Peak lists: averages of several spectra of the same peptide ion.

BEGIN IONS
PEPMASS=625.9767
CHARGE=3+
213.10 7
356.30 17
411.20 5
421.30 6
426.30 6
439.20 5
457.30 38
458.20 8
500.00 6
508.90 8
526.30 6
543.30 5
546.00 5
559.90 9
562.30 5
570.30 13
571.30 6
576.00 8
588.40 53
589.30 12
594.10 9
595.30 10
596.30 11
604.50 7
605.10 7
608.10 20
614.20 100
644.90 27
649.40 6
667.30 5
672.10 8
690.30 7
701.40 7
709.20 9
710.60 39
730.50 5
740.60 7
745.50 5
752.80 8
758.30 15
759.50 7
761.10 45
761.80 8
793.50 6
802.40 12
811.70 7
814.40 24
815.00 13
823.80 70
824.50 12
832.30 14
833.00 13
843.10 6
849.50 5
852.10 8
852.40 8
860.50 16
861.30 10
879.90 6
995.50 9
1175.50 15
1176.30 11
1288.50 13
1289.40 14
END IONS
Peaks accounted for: 356.30 -> y3 | 457.30 -> y4 | 701.40 -> y6 | 758.30 -> y7 | 508.90 -> y9^2 | 594.10 -> y11^2 | 667.30 -> y12^2 | 832.30 -> y15^2 | 213.10 -> b2 | 543.30 -> b5 | 690.30 -> b6 | 860.50 -> b8 | 559.90 -> b10^2 | 1175.50 -> b11 | 1288.50 -> b12 | 644.90 -> b12^2 | 710.60 -> b13^2 | 761.10 -> b14^2 | 811.70 -> b15^2 | 439.20 -> y4-H2O | 570.30 -> y5-H2O | 500.00 -> y9-H2O^2 | 526.30 -> b5-NH3 | 730.50 -> b7-NH3 | 802.40 -> b15-H2O^2 | 852.10 -> b16-H2O^2 | 588.40 -> y5 or b11^2 | 458.20 -> y4 isotope | 571.30 -> y5-H2O isotope | 1176.30 -> b11 isotope
Shortlist:
#1 VINDTFGIEEGLMTTVH (confidence 99%)
Chemical formula: C82H130N20O28S
Share of listed intensity explained: 49%
Bond coverage: 10 of 16
Order taken from the database: V1-I2, N3-T5, G7-I8, V16-H17

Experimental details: Organism: Schizosaccharomyces pombe. Precursor fragmentation: CID. Fragment m/z values are accurate only to about 0.5.